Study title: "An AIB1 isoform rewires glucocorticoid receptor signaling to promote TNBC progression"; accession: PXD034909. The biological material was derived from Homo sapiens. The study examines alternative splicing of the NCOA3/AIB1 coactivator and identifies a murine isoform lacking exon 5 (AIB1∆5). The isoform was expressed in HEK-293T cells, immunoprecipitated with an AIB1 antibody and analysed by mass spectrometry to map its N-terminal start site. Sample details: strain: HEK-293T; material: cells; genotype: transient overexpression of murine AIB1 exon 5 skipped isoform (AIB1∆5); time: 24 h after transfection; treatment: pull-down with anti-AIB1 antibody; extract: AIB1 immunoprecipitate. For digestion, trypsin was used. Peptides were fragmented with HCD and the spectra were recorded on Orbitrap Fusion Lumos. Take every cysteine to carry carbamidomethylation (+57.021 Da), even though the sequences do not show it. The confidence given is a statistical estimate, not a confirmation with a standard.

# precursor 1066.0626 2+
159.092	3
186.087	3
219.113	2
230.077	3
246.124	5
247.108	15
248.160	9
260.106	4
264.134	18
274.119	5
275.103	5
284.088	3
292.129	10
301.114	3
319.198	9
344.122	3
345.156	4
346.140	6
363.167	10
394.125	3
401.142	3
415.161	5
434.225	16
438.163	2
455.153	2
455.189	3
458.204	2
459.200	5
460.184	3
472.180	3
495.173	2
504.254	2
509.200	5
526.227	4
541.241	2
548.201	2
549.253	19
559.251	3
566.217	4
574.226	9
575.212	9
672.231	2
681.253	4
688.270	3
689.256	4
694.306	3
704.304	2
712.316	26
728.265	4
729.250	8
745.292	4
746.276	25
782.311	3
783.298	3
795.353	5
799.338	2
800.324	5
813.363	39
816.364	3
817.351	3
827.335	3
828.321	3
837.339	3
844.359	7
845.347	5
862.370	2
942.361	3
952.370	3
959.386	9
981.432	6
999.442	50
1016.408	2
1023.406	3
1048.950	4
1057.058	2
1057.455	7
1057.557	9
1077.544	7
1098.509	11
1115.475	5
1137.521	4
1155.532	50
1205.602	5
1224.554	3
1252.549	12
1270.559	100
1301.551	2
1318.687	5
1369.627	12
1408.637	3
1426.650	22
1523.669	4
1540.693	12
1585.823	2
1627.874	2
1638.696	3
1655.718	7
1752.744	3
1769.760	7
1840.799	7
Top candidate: not identified